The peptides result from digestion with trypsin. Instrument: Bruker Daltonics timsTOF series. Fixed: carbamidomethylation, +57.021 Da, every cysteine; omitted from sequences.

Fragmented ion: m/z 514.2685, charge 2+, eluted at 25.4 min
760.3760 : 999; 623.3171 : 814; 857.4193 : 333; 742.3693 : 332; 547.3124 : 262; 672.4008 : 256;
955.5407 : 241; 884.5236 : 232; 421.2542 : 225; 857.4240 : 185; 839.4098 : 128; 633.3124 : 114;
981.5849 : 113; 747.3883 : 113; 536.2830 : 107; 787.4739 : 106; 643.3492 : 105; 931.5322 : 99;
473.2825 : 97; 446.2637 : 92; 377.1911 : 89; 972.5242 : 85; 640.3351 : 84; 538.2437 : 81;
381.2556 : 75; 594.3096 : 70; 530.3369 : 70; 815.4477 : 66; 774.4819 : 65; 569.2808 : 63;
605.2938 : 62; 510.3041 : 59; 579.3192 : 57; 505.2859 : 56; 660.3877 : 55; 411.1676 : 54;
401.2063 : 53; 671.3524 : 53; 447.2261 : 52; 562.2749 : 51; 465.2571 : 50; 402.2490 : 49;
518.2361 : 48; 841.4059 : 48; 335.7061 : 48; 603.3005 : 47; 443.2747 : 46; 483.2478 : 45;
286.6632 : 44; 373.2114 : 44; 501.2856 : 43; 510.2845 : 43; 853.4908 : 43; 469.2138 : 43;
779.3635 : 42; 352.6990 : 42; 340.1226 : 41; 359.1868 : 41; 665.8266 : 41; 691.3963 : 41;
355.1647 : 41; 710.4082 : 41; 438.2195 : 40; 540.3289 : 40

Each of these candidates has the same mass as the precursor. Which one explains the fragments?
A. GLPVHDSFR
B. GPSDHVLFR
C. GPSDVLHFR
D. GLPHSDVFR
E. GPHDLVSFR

Choose D, GLPHSDVFR. The number of matched b and y ions is 2 for A, 0 for B, 1 for C, 5 for D and 0 for E.

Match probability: 99%
Ion assignments: 340.1226 internal HSD, 421.2542 y(3), 536.2830 y(4), 605.2938 y(5)-H2O, 623.3171 y(5), 742.3693 y(6)-H2O, 760.3760 y(6), 839.4098 y(7)-H2O, 857.4240 y(7)